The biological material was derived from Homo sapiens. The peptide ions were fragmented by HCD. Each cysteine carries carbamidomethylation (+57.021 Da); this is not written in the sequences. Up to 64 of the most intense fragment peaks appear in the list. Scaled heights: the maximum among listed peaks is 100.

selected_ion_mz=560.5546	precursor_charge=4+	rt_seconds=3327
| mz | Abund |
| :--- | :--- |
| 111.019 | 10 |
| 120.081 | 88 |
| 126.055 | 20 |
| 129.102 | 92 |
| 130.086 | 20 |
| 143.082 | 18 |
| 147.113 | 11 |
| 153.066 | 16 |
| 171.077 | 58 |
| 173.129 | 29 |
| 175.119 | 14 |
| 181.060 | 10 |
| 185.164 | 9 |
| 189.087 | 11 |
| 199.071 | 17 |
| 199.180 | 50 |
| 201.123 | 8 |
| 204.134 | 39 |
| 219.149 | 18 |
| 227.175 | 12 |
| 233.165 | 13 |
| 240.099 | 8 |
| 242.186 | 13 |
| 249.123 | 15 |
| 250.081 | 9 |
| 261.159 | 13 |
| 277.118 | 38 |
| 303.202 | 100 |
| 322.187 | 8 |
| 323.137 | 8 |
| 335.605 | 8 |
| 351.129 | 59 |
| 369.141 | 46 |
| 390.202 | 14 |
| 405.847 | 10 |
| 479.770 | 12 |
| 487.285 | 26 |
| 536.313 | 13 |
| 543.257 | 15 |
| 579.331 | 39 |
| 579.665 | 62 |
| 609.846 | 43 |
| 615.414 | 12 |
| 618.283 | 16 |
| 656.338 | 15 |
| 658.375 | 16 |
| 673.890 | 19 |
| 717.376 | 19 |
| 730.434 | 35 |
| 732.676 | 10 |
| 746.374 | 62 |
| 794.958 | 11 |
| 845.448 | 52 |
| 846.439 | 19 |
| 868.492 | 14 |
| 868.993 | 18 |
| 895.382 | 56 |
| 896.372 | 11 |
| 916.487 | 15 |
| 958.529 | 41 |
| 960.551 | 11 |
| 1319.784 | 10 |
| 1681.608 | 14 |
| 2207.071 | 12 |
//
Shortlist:
* [Acetyl]-QAYDFLLKFLLVGDRDVGK (90%)
PTMs: acetylation on the N-terminus
Formula: C105H163N25O29
Explained intensity: 45%
Bonds covered: 11 of 18
Precursor neutral mass: 2238.189 Da
Order not fixed by the main ion series: A2-L6, G13-D16
Matched peaks:
120.081	imm(F)
129.102	y1-H2O
130.086	y1-NH3
143.082	a1
147.113	y1
171.077	b1
204.134	y2
303.202	y3
479.770	y9++
487.285	y13+++
536.313	y10++
609.846	y11++
673.890	y12++
730.434	y13++
746.374	y7
845.448	y8
958.529	y9